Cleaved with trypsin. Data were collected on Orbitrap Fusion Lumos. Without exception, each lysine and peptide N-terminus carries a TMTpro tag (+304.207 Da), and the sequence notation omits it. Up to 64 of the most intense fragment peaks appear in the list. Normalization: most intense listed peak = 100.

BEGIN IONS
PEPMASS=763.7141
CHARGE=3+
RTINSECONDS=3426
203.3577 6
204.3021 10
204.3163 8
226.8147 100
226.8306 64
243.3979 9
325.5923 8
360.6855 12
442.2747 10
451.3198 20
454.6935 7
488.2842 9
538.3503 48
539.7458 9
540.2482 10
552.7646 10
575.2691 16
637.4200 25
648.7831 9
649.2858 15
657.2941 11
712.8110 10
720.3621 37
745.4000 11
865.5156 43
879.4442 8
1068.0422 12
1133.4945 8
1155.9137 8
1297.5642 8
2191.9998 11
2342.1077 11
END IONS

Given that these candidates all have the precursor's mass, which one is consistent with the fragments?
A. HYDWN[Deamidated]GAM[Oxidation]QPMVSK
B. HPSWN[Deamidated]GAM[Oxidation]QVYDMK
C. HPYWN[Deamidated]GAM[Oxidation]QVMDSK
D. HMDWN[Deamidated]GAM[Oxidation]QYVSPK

Option A.

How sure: high
Assignments: 360.6855 (b3^2), 442.2747 (b1), 451.3198 (y1), 488.2842 (y6-H2O^2), 538.3503 (y2), 539.7458 (b6^2), 540.2482 (b6^2 iso1), 575.2691 (b7^2), 637.4200 (y3), 648.7831 (b8^2), 712.8110 (b9^2), 720.3621 (b3), 865.5156 (y5)